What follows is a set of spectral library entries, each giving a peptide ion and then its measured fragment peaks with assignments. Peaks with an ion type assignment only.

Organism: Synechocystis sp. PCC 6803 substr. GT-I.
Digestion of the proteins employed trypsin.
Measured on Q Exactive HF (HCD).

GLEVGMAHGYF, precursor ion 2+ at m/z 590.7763
84.05(4) (E-H2O immonium)
86.10(45) (L/I immonium)
102.06(12) (E immonium)
110.07(10) (H immonium)
120.08(11) (F immonium)
136.08(6) (Y immonium)
143.12(100) (a2)
166.09(15) (y1)
171.11(69) (b2)
195.09(4) (int HG)
209.10(4) (int AH)
300.16(30) (b3)
397.17(10) (int GMAH)
523.23(16) (y4)
594.27(7) (y5)
782.33(29) (y7)
881.40(14) (y8)
992.43(5) (y9-H2O)
1010.44(8) (y9)
Posterior probability: 99%

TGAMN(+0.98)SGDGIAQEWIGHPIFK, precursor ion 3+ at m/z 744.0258
159.08(100) (b2)
159.09(26) (W immonium)
175.09(11) (int AM-CO)
200.10(12) (int AQ)
203.08(8) (int AM)
230.11(98) (b3)
247.07(9) (int MN(+0.98))
294.18(30) (y2)
317.11(7) (int SGDG)
318.11(8) (int AMN(+0.98))
476.18(11) (b5)
504.32(76) (y4)
641.38(9) (y5)
663.35(12) (y11++)
698.40(57) (y6)
748.41(9) (y13++)
811.48(33) (y7)
834.43(11) (y15++)
877.95(21) (y16++)
935.46(24) (y17++)
997.56(41) (y8)
1000.98(11) (y18++)
1126.61(31) (y9)
1237.64(11) (y10-NH3)
1254.66(22) (y10)
1325.70(56) (y11)
1495.81(7) (y13)
Posterior probability: 99%

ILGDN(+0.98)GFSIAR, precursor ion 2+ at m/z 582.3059
86.10(100) (L/I immonium)
120.08(3) (F immonium)
171.11(4) (int LG)
175.12(6) (y1)
199.18(68) (a2)
227.18(20) (b2)
246.16(4) (y2)
284.20(3) (b3)
286.14(3) (int LGD)
359.24(1) (y3)
399.22(2) (b4)
401.17(1) (int LGDN(+0.98))
446.27(6) (y4)
525.76(3) (y10++)
593.34(5) (y5)
650.36(23) (y6)
747.38(2) (y7-H2O)
748.37(2) (y7-NH3)
765.39(26) (y7)
880.42(10) (y8)
919.43(3) (y9-H2O)
920.42(2) (y9-NH3)
937.44(75) (y9)
1050.52(12) (y10)
Posterior probability: 99%

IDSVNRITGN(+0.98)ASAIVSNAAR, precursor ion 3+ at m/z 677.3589
159.08(10) (int TG)
175.12(11) (y1)
201.12(19) (a2)
229.12(24) (b2)
272.16(8) (int ITG)
316.15(8) (b3)
431.24(10) (y4)
518.27(67) (y5)
606.30(10) (b12-H2O++)
617.34(100) (y6)
641.82(8) (b13-H2O++)
730.42(45) (y7)
798.45(9) (b7)
801.46(23) (y8)
808.43(12) (y16++)
857.96(9) (y17++)
888.49(33) (y9)
901.48(58) (y18++)
949.99(7) (y19-H2O++)
956.51(9) (b9)
958.99(29) (y19++)
1071.55(10) (b10)
1072.54(10) (b10 iso1)
1131.58(7) (y12)
1142.58(15) (b11)
1229.60(7) (b12)
1300.65(26) (b13)
Posterior probability: 98%

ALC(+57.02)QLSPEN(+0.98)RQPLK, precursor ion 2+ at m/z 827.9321
130.09(4) (y1-NH3)
133.04(25) (C(cam) immonium)
147.11(9) (y1)
157.13(13) (a2)
185.13(11) (b2)
289.10(50) (int C(+57.02)Q)
345.16(29) (b3)
357.25(19) (y3)
402.18(18) (int LC(+57.02)Q)
473.22(25) (b4)
558.31(13) (a5)
586.30(24) (b5)
641.41(37) (y5)
647.34(12) (y11-NH3++)
673.33(14) (b6)
726.87(4) (y12-H2O++)
727.36(4) (y12-NH3++)
735.87(40) (y12++)
756.44(34) (y6)
792.41(5) (y13++)
818.93(12) (p-H2O++)
885.47(5) (y7)
964.52(14) (y8-H2O)
982.53(100) (y8)
1051.55(15) (y9-H2O)
1069.56(98) (y9)
1164.64(5) (y10-H2O)
1170.56(10) (b10)
1182.65(36) (y10)
1293.69(5) (y11-NH3)
1298.62(11) (b11)
1310.71(17) (y11)
1470.73(4) (y12)
1508.74(4) (b13)
Posterior probability: 99%